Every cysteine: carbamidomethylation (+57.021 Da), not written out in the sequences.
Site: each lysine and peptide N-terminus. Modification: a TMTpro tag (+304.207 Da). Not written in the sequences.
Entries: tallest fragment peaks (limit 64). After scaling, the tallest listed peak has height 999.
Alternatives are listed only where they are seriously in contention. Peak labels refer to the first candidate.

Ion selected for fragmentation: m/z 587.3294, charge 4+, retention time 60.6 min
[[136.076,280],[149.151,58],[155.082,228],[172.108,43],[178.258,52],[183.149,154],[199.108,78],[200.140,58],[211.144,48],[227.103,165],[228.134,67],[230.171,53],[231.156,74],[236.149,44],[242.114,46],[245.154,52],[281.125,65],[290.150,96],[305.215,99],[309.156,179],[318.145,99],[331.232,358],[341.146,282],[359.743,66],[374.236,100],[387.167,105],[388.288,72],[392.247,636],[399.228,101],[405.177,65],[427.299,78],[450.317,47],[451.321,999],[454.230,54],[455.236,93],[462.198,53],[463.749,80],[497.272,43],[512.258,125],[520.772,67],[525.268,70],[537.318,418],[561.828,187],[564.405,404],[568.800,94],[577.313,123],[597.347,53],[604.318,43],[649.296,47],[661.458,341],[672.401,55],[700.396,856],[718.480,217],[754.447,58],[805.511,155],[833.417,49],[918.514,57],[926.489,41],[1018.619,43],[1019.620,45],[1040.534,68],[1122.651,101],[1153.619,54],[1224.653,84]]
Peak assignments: 451.321 (y1 +K) | 564.405 (y2 +L) | 661.458 (y3 +P) | 331.232 (y3^2) | 718.480 (y4 +G) | 359.743 (y4^2) | 805.511 (y5 +S) | 1122.651 (y8 +PGY) | 561.828 (y8^2) | 597.347 (y9^2 +A) | 392.247 (b1 +S) | 700.396 (b4 +PPN) | 926.489 (b6 +PE) | 1040.534 (b7 +N) | 1153.619 (b8 +I) | 1224.653 (b9 +A) | 672.401 (a4) | 155.082 (PG internal) | 183.149 (PL-28 internal) | 199.108 (PE-28 internal) | 200.140 (NI-28 internal) | 211.144 (PL internal) | 227.103 (PE internal) | 228.134 (NI internal) | 242.114 (SGP internal) | 309.156 (PPN internal) | 318.145 (PGY internal) | 341.146 (NPE internal) | 405.177 (PGYS internal) | 454.230 (PENI internal) | 462.198 (PGYSG internal) | 525.268 (PENIA internal) | 649.296 (PPNPEN internal) | 136.076 (Imm-Y) | 305.215 (tag ion)
Proposed sequence: SPPNPENIAPGYSGPLK
P(correct): 0.99
Elemental formula: C94[13C]14H170N22[15N]4O31
Monoisotopic mass: 2345.2876 Da
Mass error: +0.4 ppm
Bonds covered: 11 of 16
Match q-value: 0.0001
From protein: Myozenin-2 (Myoz2, Q9JJW5)
Organism: Mus musculus
Precursor neutral mass: 2345.288 Da
Order not shown by the fragments: P2-N4, P5-E6, P10-Y12

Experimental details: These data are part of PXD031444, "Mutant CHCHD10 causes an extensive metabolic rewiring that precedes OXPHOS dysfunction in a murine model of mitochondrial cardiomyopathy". The sample material stems from Mus musculus. Proteolysis: trypsin. Instrument = Orbitrap Fusion Lumos; fragmentation = HCD.